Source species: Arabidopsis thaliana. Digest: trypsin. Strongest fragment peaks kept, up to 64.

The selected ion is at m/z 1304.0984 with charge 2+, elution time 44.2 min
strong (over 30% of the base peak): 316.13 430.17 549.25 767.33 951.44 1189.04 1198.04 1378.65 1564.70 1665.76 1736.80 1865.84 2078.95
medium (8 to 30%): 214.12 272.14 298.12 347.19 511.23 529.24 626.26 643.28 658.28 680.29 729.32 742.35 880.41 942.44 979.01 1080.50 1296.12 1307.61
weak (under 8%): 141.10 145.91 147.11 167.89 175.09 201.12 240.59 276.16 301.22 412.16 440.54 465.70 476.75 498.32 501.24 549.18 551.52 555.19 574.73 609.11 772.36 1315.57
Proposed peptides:
1. VNPW(diox)NVEATGEALNEALSMSDAEK - very likely
PTMs: dioxidation on W4 | Molecular formula: C109H171N29O43S | Precursor mass error: +0.6 ppm | Cleavages seen: 18 of 23 | Protein match: Probable alpha,alpha-trehalose-phosphate synthase [UDP-forming] 7 (TPS7, Q9LMI0) | Protein positions: 488-511 | Precursor neutral mass: 2606.182 Da | Residues the ladder does not order: V1-N2, P3-W4, G10-E11, L13-N14, S20-D21
Marked peaks:
y1+	147.11
internal LS	201.12
b2+	214.12
y2+	276.16
internal PW(diox)	316.13
y3+	347.19
internal NPW(diox)	430.17
a4+	501.24
b4-H2O+	511.23
b4+	529.24
y5+	549.25
b5-NH3+	626.26
b5+	643.28
y6+	680.29
internal PW(diox)NVEA	729.32
b6+	742.35
y7+	767.33
y8+	880.41
b8+	942.44
y9+	951.44
y10+	1080.50
y22-NH3++	1189.04
y12+	1307.61
y13+	1378.65
y15+	1564.70
y16+	1665.76
y17+	1736.80
y18+	1865.84
y20+	2078.95